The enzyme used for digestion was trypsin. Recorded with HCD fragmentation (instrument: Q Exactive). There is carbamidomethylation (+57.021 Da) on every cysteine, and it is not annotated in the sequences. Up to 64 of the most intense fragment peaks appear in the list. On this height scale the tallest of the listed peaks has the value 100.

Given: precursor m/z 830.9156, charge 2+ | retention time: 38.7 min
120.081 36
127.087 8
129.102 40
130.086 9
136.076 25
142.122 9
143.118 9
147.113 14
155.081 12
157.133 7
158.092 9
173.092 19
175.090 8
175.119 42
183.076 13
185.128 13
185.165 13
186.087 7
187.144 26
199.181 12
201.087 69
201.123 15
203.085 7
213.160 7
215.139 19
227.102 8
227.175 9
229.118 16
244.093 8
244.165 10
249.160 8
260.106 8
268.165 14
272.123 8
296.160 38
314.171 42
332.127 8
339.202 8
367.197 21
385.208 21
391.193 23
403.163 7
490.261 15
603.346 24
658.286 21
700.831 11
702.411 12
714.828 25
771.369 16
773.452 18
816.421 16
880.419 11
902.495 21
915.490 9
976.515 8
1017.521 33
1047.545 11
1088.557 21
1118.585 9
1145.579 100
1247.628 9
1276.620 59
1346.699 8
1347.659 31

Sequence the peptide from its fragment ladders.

Precursor m/z 830.9156 at 2+ works out to 1659.817 Da neutral mass.

y ladder (C-terminus first), start = water + proton (19.018):
y1 175.119: +156.101 = R
y3 391.193: +216.074 = a mass that would fit D + T, or E + S
y4 490.261: +99.068 = V
y5 603.346: +113.085 = L/I
y6 702.411: +99.065 = V
y7 773.452: +71.041 = A
y8 902.495: +129.043 = E
y9 1017.521: +115.026 = D
y10 1088.557: +71.036 = A
y11 1145.579: +57.022 = G
y12 1276.620: +131.041 = M
y13 1347.659: +71.039 = A
Subtract the last y ion from the whole peptide (MH+): 313.16 = residues not identified by this step

Start at 1.007 (a proton) and follow the b series from the N-terminus:
b2 201.087: +200.080 = a mass that would fit A + E
b3 314.171: +113.084 = L/I
b4 385.208: +71.037 = A

Reading, N- to C-terminus: <gap 200.080>LAMGADEAVLV<gap 216.074>R (unresolved stretches are given as masses). L stands for leucine or isoleucine, which have the same mass.

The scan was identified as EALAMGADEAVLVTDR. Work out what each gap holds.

- EA: calculated 200.080, observed 200.080
- TD: calculated 216.075, observed 216.074
Whole peptide: calculated 1659.814 Da, measured 1659.817.

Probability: 99%
Peak annotations:
175.119  y1 +R
391.193  y3 +TD
490.261  y4 +V
603.346  y5 +L
702.411  y6 +V
773.452  y7 +A
902.495  y8 +E
1017.521  y9 +D
1088.557  y10 +A
1145.579  y11 +G
1276.620  y12 +M
1347.659  y13 +A
201.087  b2 +EA
314.171  b3 +L
385.208  b4 +A
158.092  y1-17
183.076  b2-18
296.160  b3-18
367.197  b4-18
173.092  a2
157.133  int(AL-28)
175.090  int(AM-28)
185.128  int(AL)
185.165  int(VL-28)
201.123  int(VT)
203.085  int(AM)
213.160  int(VL)
244.093  int(GAD)
260.106  int(AMG)